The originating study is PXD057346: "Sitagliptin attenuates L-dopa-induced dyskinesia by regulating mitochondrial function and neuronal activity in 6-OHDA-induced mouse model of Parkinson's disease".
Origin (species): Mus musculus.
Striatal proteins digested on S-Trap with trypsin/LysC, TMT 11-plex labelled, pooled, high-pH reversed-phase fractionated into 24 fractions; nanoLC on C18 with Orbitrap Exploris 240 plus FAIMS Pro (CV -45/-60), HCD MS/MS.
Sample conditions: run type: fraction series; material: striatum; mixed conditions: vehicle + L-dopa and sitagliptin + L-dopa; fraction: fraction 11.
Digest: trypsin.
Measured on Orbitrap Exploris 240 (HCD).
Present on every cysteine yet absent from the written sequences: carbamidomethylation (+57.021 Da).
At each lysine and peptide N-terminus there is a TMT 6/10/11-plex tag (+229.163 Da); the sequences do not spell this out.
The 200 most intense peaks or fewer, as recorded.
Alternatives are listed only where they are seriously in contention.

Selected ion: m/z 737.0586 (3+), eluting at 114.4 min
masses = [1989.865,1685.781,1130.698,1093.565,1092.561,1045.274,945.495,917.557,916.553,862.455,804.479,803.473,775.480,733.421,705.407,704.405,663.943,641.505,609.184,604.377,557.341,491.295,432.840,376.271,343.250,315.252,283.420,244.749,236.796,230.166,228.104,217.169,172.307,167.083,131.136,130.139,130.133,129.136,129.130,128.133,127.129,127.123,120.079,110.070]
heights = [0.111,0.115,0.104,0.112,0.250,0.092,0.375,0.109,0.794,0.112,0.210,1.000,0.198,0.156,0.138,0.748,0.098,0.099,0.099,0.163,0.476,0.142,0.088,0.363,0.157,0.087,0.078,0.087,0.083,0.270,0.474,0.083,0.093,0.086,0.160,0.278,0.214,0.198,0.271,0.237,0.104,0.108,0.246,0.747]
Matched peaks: 376.271 y1 +K, 491.295 y2 +D, 604.377 y3 +I, 733.421 y4 +E, 862.455 y5 +E, 343.250 b1 +L, 557.341 b3 +VD, 704.405 b4 +F, 803.473 b5 +V, 916.553 b6 +I, 945.495 y6-CH4SO, 1092.561 y7-CH4SO, 315.252 a1, 775.480 a5, 110.070 imm. H, 120.079 imm. F, 230.166 tag ion, 127.123 tag reporter, 127.129 tag reporter, 128.133 tag reporter, 129.130 tag reporter, 129.136 tag reporter, 130.133 tag reporter, 130.139 tag reporter, 131.136 tag reporter, 705.407 b4 iso1, 804.479 b5 iso1, 917.557 b6 iso1, 1093.565 y7-CH4SO iso1
Peptide: LVDFVIHFM(+15.99)EEIDK [near certain]
Mods: oxidation on M9 | Calculated monoisotopic mass: 2208.1906 Da | Precursor mass error: -16.6 ppm | Explained intensity: 82% | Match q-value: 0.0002 | Measured neutral mass: 2208.154 Da